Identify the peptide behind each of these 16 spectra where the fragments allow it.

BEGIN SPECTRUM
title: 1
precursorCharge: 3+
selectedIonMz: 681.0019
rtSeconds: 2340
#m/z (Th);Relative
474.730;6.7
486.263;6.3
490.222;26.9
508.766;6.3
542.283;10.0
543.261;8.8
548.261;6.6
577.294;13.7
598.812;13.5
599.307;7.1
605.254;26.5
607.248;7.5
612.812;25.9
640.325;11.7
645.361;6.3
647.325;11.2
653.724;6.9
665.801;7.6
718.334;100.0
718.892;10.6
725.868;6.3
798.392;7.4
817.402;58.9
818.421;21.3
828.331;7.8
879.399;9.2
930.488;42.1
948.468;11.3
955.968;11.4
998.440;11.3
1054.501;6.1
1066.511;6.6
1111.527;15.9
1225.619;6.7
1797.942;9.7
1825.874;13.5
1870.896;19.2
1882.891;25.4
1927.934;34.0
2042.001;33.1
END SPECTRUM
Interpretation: IGLDFC(cam)K(glut)YLVLDEADR
Est. probability: 90%
Mass error: -1.7 ppm
Cleavages seen: 9 of 15
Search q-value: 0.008
Stretches of unproven order: D4-K7, E13-R16
Fragment annotation:
mz,ion
718.334,y(6)
817.402,y(7)
930.488,y(8)
1927.934,y(15)
490.222,y(4)
605.254,y(5)
612.812,b(9)(2+)
1870.896,y(14)
1111.527,b(8)
948.468,b(7)
718.892,b(11)(2+)
879.399,y(13)(2+)
474.730,b(7)(2+)

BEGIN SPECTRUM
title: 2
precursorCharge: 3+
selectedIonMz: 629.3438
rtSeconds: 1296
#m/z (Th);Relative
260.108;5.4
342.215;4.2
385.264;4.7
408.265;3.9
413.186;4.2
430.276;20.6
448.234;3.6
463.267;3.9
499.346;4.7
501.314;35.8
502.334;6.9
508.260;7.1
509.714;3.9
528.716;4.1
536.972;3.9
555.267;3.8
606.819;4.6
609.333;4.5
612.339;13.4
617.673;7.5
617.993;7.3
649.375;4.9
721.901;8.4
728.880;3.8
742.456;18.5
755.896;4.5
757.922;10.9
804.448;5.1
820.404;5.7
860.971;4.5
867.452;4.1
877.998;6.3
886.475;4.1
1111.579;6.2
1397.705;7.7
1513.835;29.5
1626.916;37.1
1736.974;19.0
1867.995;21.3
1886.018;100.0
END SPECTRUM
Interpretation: MQLAKK(cam)EEELQAALAR
Est. probability: 35%
Next best: MQLAK(cam)KEEELQAALAR, probability 35%; MQLAKKE(cam)EELQAALAR, probability 5%; another sequence or form, probability 25%
Too few site-determining ions to place the modification firmly.
Fragment annotation for the leading candidate:
mz,ion
1886.018,p
1626.916,y(14)
501.314,y(5)
1513.835,y(13)
430.276,y(4)
1736.974,y(15)-18
742.456,y(7)
612.339,y(6)-17
721.901,y(12)(2+)
508.260,b(8)(2+)
877.998,y(15)(2+)
1111.579,y(10)-18
260.108,b(2)
342.215,y(3)-17
886.475,b(7)
728.880,b(12)(2+)

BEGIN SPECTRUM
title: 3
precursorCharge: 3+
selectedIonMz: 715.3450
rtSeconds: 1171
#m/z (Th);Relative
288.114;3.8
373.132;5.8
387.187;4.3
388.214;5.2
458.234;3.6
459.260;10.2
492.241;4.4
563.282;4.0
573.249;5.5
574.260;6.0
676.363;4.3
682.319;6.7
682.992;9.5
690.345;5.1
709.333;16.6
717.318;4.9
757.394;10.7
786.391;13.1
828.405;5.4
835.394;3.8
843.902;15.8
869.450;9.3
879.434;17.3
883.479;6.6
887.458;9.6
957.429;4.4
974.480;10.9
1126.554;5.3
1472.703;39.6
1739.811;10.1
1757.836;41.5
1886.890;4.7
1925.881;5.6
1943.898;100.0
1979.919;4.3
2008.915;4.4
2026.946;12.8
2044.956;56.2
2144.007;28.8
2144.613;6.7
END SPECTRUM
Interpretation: VTGEADVEFAT(-h2o)HEDAVAAMAK
Est. probability: 15%
Next best: VTGEADVEFATHED(-h2o)AVAAMAK, probability 10%; VTGEADVEFATHE(-h2o)DAVAAMAK, probability 5%; another sequence or form, probability 70%
Too few site-determining ions to place the modification firmly.
Fragment annotation for the leading candidate:
mz,ion
1943.898,y(19)
2044.956,y(20)
1757.836,y(17)
1472.703,y(14)
879.434,y(17)(2+)
709.333,p-18(3+)
843.902,y(16)(2+)
786.391,y(15)(2+)
2026.946,y(20)-18
1739.811,y(17)-18
887.458,y(9)-18
682.319,y(20)(3+)
1925.881,y(19)-18
573.249,b(6)
1886.890,y(18)
1979.919,b(20)-18
387.187,b(4)
563.282,y(11)(2+)
835.394,y(16)-17(2+)
458.234,b(5)

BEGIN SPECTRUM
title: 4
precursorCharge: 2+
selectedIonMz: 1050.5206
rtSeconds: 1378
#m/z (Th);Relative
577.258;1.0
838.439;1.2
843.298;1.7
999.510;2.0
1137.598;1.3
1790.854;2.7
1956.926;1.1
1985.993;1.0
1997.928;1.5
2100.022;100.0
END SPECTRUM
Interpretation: DKADFC(cam)IIH(cam)YAGKVDYK
Est. probability: 20%
Next best: DKADFC(cam)IIHYAGK(cam)VDYK, probability 10%; another sequence or form, probability 70%
Too few site-determining ions to place the modification firmly.
Fragment annotation for the leading candidate:
mz,ion
2100.022,p
1790.854,b(15)
577.258,b(5)

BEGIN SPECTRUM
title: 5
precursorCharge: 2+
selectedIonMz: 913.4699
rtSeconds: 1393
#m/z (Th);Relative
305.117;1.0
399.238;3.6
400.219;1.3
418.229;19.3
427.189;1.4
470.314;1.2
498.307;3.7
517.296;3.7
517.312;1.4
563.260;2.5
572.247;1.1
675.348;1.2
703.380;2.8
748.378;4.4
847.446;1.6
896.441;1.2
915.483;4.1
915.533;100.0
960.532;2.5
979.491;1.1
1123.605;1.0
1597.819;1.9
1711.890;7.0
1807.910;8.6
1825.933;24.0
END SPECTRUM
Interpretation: NPQSYLYLVK(cam)GQC(cam)AK
Est. probability: 35%
Next best: another sequence or form, probability 65%
Fragment annotation:
mz,ion
1825.933,p
1711.890,y(14)
748.378,y(6)
960.532,y(8)
563.260,y(5)
1597.819,y(13)-17
847.446,y(7)
427.189,b(4)
572.247,b(5)-18
979.491,b(8)
1123.605,y(9)

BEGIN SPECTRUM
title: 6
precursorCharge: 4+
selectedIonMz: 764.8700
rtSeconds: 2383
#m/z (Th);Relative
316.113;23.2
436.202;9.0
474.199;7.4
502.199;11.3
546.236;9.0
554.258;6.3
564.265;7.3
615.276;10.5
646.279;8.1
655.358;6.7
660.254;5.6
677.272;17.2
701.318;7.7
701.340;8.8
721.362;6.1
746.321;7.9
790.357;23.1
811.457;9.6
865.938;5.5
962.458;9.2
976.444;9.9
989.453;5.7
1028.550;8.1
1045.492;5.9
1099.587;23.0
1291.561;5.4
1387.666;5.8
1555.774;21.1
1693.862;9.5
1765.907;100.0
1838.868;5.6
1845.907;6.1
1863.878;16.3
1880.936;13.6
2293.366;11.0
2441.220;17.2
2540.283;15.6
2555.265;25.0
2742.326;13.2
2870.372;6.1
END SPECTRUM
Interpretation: ADEWLMK(cam)NMDPLNDNIATLLHQSSDK
Est. probability: 60%
Next best: ADEWLMKNM(cam)DPLNDNIATLLHQSSDK, probability 5%; ADEWLMKNMD(cam)PLNDNIATLLHQSSDK, probability 5%; another sequence or form, probability 30%
Too few site-determining ions to place the modification firmly.
Fragment annotation for the leading candidate:
mz,ion
1765.907,y(16)
2555.265,y(22)
316.113,b(3)
1099.587,y(10)
1555.774,y(14)
1863.878,y(17)-17
1880.936,y(17)
502.199,b(4)
615.276,b(5)
436.202,y(4)
546.236,int K(cam)NMD
646.279,b(10)(2+)
1028.550,y(9)
746.321,b(6)
701.318,y(6)
474.199,a(4)
564.265,y(5)
554.258,int PLNDN
2870.372,y(24)
721.362,y(13)(2+)
1045.492,b(8)
1291.561,b(10)

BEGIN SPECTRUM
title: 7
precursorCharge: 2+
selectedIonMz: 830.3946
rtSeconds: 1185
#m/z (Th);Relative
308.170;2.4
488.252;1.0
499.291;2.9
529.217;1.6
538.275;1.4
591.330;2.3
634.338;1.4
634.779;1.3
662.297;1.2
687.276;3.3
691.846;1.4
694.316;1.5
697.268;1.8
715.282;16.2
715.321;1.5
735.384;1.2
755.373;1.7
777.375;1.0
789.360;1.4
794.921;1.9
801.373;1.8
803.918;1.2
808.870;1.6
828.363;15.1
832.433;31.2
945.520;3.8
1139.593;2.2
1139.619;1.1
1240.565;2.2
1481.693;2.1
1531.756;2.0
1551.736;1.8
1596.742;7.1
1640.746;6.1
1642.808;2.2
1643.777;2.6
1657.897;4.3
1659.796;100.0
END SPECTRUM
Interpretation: YNDQH(cam)IPGSPFTAR
Est. probability: 75%
Next best: another sequence or form, probability 25%
Fragment annotation:
mz,ion
1659.796,p
832.433,y(8)
715.282,b(5)
828.363,b(6)
945.520,y(9)
591.330,y(5)
1139.593,y(10)
697.268,b(5)-18
634.338,y(11)(2+)
691.846,y(12)(2+)
735.384,y(7)

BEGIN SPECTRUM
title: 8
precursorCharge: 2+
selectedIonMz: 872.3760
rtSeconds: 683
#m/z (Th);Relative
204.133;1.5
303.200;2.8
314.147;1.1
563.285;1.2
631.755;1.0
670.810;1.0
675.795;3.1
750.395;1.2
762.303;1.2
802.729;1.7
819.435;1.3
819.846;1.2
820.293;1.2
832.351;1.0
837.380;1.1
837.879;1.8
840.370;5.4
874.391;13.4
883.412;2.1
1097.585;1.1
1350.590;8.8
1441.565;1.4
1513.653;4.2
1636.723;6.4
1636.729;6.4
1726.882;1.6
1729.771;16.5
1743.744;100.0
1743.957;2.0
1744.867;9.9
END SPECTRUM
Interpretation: no reliable match

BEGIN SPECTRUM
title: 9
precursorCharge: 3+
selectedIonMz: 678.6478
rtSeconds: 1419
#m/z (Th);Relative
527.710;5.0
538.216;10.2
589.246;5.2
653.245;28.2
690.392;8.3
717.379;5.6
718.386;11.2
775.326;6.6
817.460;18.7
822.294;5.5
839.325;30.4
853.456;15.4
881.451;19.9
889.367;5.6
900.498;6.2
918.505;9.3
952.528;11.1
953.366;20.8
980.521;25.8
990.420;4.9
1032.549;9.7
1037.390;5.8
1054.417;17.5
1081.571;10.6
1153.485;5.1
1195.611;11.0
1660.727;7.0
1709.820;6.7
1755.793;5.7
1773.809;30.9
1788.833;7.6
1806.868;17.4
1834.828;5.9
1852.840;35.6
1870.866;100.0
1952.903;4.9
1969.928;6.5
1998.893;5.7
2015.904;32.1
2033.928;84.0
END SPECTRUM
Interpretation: YPIEH(cam)GIITNWDDM(ox)EK
Est. probability: 40%
Next best: (cam)-YPIEHGIITNWDDM(ox)EK, probability 20%; YPIE(cam)HGIITNWDDM(ox)EK, probability 10%; another sequence or form, probability 30%
Too few site-determining ions to place the modification firmly.
Fragment annotation for the leading candidate:
mz,ion
1870.866,y(15)
2033.928,p
1852.840,y(15)-18
1773.809,y(14)
839.325,y(6)
653.245,y(5)
980.521,b(8)
953.366,y(7)
1054.417,y(8)
1806.868,y(15)-64
952.528,a(8)
1195.611,b(10)
1081.571,b(9)
538.216,y(4)
1660.727,y(13)
1709.820,y(14)-64
775.326,y(6)-64
1037.390,y(8)-17
1755.793,y(14)-18
889.367,y(7)-64
822.294,y(6)-17
589.246,y(5)-64
527.710,y(8)(2+)
990.420,y(8)-64

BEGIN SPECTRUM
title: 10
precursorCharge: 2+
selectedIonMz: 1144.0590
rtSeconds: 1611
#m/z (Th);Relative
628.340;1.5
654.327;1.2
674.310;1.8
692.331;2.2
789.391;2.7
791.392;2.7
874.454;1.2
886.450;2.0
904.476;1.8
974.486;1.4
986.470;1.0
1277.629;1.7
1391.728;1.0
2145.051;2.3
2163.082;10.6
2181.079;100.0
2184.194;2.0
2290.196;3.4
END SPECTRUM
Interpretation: no reliable match

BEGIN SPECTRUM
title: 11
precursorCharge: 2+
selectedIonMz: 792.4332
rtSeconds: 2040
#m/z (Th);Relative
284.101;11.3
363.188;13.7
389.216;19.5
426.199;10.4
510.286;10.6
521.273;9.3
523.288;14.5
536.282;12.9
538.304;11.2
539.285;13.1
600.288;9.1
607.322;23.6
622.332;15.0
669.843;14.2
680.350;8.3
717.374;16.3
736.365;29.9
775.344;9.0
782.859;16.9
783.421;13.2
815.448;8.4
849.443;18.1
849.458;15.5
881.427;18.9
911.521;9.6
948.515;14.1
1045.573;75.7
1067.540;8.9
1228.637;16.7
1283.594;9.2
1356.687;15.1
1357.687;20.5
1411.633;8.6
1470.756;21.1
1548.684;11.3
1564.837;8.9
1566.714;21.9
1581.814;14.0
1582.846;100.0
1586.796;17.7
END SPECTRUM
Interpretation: LLQ(-nh3)SNPVLEAFGNAK
Est. probability: 35%
Next best: LLQSN(-nh3)PVLEAFGNAK, probability 35%; another sequence or form, probability 30%
Too few site-determining ions to place the modification firmly.
Fragment annotation for the leading candidate:
mz,ion
1045.573,y(10)
736.365,y(7)
607.322,y(6)
1470.756,y(14)
1357.687,y(13)
389.216,y(4)
849.443,y(8)
1228.637,y(12)-18
523.288,y(10)(2+)
948.515,y(9)
783.421,p-18(2+)
539.285,b(5)
536.282,y(5)
426.199,int LQ(-nh3)SN
521.273,b(5)-18

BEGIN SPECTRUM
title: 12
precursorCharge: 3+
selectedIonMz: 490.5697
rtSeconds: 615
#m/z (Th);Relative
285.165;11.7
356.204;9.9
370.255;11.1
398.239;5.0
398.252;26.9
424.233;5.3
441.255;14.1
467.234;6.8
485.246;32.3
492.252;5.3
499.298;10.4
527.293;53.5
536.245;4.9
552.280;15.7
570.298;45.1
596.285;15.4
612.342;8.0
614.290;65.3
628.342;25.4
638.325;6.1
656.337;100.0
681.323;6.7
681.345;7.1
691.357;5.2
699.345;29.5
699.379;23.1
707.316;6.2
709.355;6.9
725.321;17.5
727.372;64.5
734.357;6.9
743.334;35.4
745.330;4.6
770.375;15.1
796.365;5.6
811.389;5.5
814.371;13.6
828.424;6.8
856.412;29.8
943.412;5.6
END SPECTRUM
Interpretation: RQLEEAEEE(-h2o)AQR
Est. probability: 60%
Next best: another sequence or form, probability 40%
Fragment annotation:
mz,ion
656.337,b(5)
614.290,y(5)
727.372,b(6)
527.293,b(4)
743.334,y(6)
485.246,y(4)
856.412,b(7)
398.252,b(3)
628.342,a(5)
699.379,a(6)
725.321,y(6)-18
596.285,y(5)-18
814.371,y(7)
285.165,b(2)
370.255,a(3)
499.298,a(4)
356.204,y(3)-18
467.234,y(4)-18
828.424,a(7)
638.325,b(5)-18
943.412,y(8)
796.365,y(7)-18

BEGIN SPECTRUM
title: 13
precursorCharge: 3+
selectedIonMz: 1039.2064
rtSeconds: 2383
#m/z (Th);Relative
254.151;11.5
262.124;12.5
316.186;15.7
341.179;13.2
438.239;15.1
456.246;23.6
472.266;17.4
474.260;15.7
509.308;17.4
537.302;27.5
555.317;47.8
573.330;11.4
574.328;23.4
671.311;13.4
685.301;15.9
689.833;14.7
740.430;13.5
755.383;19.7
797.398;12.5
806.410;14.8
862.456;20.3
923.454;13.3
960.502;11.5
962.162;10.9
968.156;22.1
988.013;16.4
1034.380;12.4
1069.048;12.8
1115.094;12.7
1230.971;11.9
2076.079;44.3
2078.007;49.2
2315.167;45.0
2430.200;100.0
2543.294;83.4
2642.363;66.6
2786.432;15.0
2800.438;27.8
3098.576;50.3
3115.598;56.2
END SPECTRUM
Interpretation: TLTGTVIDSGDGVTH(cam)VIPVAEGYVIGSC(cam)IK
Est. probability: 25%
Next best: TLTGTVIDSGD(cam)GVTHVIPVAEGYVIGSC(cam)IK, probability 5%; another sequence or form, probability 70%
Too few site-determining ions to place the modification firmly.
Fragment annotation for the leading candidate:
mz,ion
2430.200,y(23)
2543.294,y(24)
2642.363,y(25)
3115.598,p
555.317,b(6)-18
2315.167,y(22)
2800.438,y(27)
456.246,b(5)-18
862.456,b(17)(2+)
316.186,b(3)
474.260,b(5)
960.502,b(19)(2+)
573.330,b(6)

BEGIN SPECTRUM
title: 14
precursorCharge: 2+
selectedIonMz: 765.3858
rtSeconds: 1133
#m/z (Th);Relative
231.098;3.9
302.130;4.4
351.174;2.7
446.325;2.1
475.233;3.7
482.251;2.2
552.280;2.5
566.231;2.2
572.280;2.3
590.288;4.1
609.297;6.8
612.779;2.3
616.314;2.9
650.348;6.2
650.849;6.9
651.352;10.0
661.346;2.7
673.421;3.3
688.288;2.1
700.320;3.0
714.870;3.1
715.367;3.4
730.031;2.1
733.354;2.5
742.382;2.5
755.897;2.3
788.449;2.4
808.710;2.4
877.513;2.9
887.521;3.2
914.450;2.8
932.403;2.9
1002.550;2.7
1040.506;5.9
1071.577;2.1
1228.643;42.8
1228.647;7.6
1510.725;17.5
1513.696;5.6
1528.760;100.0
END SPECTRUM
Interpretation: TEAPEDVDLDLK(cam)K
Est. probability: 45%
Next best: TEAPEDVDLD(cam)LKK, probability 20%; another sequence or form, probability 35%
Too few site-determining ions to place the modification firmly.
Fragment annotation for the leading candidate:
mz,ion
1228.643,y(10)
651.352,y(11)(2+) 2nd isotope
650.849,y(11)(2+) isotope
650.348,y(11)(2+)
302.130,b(3)
231.098,b(2)
715.367,y(12)(2+) isotope
673.421,y(5)
887.521,y(7)
714.870,y(12)(2+)
1002.550,y(8)
788.449,y(6)

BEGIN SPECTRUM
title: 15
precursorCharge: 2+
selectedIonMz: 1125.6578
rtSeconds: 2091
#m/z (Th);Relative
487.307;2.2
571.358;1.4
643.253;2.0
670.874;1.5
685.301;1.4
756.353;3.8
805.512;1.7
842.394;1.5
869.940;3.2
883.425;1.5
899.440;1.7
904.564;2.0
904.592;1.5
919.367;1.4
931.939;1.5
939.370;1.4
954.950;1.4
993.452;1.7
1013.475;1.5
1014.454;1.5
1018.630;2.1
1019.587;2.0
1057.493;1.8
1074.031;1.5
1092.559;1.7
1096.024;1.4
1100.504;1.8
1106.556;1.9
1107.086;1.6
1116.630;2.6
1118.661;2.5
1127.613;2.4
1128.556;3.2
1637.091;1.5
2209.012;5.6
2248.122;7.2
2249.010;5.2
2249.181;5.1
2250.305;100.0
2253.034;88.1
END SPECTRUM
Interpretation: LVHLQTLVLN(deam)GNPLLHAQLR
Est. probability: 40%
Next best: another sequence or form, probability 60%
Fragment annotation:
mz,ion
2250.305,p
1118.661,y(10)
487.307,y(4)
904.564,b(8)
1019.587,y(18)(2+)

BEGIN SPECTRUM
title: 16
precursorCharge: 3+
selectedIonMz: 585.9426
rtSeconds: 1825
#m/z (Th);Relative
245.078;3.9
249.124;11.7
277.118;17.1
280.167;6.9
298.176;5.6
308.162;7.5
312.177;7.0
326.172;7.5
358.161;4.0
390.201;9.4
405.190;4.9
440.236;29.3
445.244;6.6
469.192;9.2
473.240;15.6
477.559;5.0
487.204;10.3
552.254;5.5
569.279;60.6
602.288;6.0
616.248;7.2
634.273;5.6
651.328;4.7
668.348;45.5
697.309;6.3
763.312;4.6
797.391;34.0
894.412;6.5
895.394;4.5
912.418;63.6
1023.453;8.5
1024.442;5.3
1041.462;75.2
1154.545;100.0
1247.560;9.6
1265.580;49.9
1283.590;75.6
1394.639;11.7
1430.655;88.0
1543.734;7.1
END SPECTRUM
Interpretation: (pyro)-ETIFELEDEVEQHR
Est. probability: 65%
Next best: another sequence or form, probability 35%
Fragment annotation:
mz,ion
1154.545,y(9)
1430.655,y(11)
1283.590,y(10)
1041.462,y(8)
912.418,y(7)
569.279,y(4)
1265.580,y(10)-18
668.348,y(5)
797.391,y(6)
440.236,y(3)
277.118,int FE
473.240,b(4)
249.124,int FE-28
487.204,int ELED
390.201,int IFE
1023.453,y(8)-18
308.162,b(3)-18
326.172,b(3)
1543.734,y(12)
312.177,y(2)
445.244,a(4)
894.412,y(7)-18
602.288,b(5)
298.176,a(3)
552.254,y(4)-17
1024.442,y(8)-17
477.559,y(11)(3+)
651.328,y(5)-17
895.394,y(7)-17
358.161,int LED
245.078,int ED

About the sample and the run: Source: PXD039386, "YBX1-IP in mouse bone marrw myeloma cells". Sample species: Mus musculus. Proteins interacting with YBX1 were immunoprecipitated from total lysate of mouse bone marrow myeloma cells using a YBX1 antibody and identified by mass spectrometry. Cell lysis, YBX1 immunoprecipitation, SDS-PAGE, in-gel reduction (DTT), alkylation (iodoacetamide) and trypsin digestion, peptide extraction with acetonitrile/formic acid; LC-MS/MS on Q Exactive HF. Sample details: material: bone marrow myeloma cells; treatment: immunoprecipitation with anti-YBX1 antibody; extract: YBX1 immunoprecipitate, in-gel trypsin digest. Digestion protease: trypsin. Tandem mass spectra were obtained on Q Exactive HF by means of CID fragmentation.